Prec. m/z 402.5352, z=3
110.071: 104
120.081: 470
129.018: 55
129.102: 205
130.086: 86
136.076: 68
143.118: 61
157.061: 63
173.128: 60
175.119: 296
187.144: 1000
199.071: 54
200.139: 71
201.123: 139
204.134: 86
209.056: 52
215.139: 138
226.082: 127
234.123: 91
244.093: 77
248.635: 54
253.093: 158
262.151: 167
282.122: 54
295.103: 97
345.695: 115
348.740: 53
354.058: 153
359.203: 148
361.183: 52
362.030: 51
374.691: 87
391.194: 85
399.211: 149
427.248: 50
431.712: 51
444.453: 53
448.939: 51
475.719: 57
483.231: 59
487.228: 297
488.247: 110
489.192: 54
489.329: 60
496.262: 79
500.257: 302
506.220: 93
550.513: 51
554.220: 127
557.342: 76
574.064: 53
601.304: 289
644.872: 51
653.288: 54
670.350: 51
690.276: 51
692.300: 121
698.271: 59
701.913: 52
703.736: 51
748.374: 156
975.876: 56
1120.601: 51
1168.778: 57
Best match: TIENFTTHSR
How sure: 99%
PTMs: none; Chemical formula: C51H80N16O18; Calculated monoisotopic mass: 1204.5836 Da; Precursor error: +0.1 ppm; Cleavages seen: 8 of 9; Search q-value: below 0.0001; Order not shown by the fragments: T1-I2
Fragment matches:
ion	m/z
y1 +R	175.119
y2 +S	262.151
y3 +H	399.211
y4 +T	500.257
y5 +T	601.304
y6 +F	748.374
y6^2	374.691
y7^2 +N	431.712
b2 +TI	215.139
y4-NH3	483.231
y8-H2O^2	487.228
a2	187.144
internal EN-H2O	226.082
internal EN	244.093
imm(H)	110.071
imm(F)	120.081

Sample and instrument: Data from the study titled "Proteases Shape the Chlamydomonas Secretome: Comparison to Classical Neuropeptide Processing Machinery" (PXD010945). The sample under study is from Chlamydomonas reinhardtii. Sample conditions: material: soluble secretome of mating gametes; extract: SDS-PAGE gel slice, tryptic digest. The protein sample was treated with trypsin for digestion. Mass spectrometer used: Orbitrap Fusion.